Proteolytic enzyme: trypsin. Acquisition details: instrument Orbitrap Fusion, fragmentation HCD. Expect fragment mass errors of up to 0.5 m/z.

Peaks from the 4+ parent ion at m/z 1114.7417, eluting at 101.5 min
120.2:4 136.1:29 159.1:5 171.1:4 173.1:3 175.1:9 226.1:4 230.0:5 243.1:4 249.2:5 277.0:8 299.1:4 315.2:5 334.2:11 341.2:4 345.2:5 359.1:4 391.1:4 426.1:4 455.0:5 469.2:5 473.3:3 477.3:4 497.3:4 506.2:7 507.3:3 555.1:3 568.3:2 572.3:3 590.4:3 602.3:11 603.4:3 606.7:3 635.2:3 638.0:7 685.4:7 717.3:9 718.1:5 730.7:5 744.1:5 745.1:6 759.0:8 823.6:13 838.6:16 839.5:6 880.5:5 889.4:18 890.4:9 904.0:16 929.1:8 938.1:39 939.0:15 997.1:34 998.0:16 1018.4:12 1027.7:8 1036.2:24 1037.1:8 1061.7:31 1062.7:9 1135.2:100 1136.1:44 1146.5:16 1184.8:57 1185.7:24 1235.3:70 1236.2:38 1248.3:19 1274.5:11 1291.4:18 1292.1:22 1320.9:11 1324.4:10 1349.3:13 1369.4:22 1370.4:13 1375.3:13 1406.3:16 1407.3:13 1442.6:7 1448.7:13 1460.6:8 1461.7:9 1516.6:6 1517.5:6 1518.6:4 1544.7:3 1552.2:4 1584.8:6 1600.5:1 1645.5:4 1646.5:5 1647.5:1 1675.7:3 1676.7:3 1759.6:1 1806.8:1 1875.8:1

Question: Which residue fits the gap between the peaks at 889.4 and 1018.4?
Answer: The difference is 129.0, which corresponds to glutamate (E), residue mass 129.0.

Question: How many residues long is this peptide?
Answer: 36 residues.

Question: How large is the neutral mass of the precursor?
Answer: 4454.938 Da, i.e. (m/z − 1.00728) × 4.

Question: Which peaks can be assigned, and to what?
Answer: 120.2 Imm-F; 136.1 Imm-Y; 159.1 Imm-W; 171.1 b2; 173.1 y3²⁺; 175.1 y1; 334.2 b3; 345.2 y3; 359.1 y6²⁺; 469.2 a4; 473.3 y4; 497.3 b4; 568.3 b5; 602.3 y5; 603.4 y5 13C; 638.0 y11²⁺; 685.4 b11²⁺; 717.3 y6; 718.1 y6 13C; 759.0 b12²⁺; 823.6 b13²⁺; 838.6 y14²⁺; 880.5 b14²⁺; 889.4 y8; 890.4 y8 13C; 904.0 y15²⁺; 938.1 b15²⁺ or y23³⁺; 997.1 y16²⁺; 1018.4 y9; 1061.7 y17²⁺; 1135.2 y18²⁺; 1146.5 y10; 1184.8 y19²⁺; 1235.3 y20²⁺; 1274.5 y11; 1320.9 y32³⁺; 1349.3 y22²⁺; 1369.4 b11; 1370.4 b11 13C; 1375.3 y33³⁺; 1406.3 y23²⁺; 1448.7 y35³⁺; 1460.6 y12; 1461.7 y24-H2O²⁺; 1516.6 b12; 1517.5 b12 13C; 1645.5 b13; 1675.7 y14; 1676.7 y14 13C; 1759.6 b14; 1806.8 y15

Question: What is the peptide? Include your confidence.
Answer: IGYYAQDHEYEFENDLTVFEWMSQWKQEGDDEQAVR (prob. 99%)

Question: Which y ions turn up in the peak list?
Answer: y1, y3, y4, y5, y6, y8, y9, y10, y11, y12, y14, y15, y16, y17, y18, y19, y20, y22, y23, y32, y33 and y35.

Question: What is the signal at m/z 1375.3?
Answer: m/z 1375.3 represents y33³⁺, namely the last 33 residues (YAQDHEYEFENDLTVFEWMSQWKQEGDDEQAVR), charge 3+.

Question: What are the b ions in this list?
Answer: b2, b3, b4, b5, b11, b12, b13 and b14.

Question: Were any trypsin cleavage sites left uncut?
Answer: 1 altogether: after K26.